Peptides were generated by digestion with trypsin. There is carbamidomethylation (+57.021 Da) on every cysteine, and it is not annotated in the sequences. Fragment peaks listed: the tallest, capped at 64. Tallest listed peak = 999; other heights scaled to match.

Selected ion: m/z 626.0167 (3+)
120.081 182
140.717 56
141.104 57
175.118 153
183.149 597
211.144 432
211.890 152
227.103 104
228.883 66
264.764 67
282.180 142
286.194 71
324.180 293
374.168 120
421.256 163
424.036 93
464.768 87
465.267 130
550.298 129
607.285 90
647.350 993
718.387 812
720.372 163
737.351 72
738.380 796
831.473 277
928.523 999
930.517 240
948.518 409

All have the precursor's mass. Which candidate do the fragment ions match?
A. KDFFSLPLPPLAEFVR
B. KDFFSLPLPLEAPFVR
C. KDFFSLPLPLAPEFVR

(C)

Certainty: very high, 99%
Fragment ions: 120.081 (imm. F); 175.118 (y1); 183.149 (internal LP-CO); 211.144 (internal LP); 227.103 (b2-NH3); 282.180 (internal PLA); 324.180 (y5++); 374.168 (b3-NH3); 421.256 (y3); 464.768 (y8++); 550.298 (y4); 607.285 (b5-H2O); 647.350 (y5); 718.387 (y6); 720.372 (b6-H2O); 738.380 (b6); 831.473 (y7); 928.523 (y8); 930.517 (b8-H2O); 948.518 (b8)